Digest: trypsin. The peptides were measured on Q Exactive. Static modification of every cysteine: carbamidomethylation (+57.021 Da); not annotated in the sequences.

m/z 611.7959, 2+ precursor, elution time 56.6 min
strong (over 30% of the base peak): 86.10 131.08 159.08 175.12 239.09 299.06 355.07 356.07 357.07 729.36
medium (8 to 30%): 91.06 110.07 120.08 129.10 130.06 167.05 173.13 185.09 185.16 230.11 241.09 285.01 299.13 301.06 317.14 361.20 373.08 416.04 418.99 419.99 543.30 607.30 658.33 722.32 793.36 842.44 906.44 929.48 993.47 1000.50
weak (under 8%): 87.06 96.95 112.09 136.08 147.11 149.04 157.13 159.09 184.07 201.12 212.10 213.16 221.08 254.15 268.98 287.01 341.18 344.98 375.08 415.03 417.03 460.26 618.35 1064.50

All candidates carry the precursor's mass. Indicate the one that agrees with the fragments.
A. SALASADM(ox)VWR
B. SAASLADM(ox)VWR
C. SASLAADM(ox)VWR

Option B, SAASLADM(ox)VWR. Number of matched b and y ions: 8 for A, 12 for B and 8 for C.

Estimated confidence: secure
Annotated peaks: 175.12 [y1]; 361.20 [y2]; 460.26 [y3]; 607.30 [y4]; 722.32 [y5]; 793.36 [y6]; 906.44 [y7]; 993.47 [y8]; 1064.50 [y9]; 159.08 [b2]; 230.11 [b3]; 317.14 [b4]; 543.30 [y4-64]; 658.33 [y5-64]; 729.36 [y6-64]; 842.44 [y7-64]; 929.48 [y8-64]; 212.10 [b3-18]; 299.13 [b4-18]; 131.08 [a2]; 86.10 [immonium L/I]; 112.09 [immonium R-17]; 159.09 [immonium W]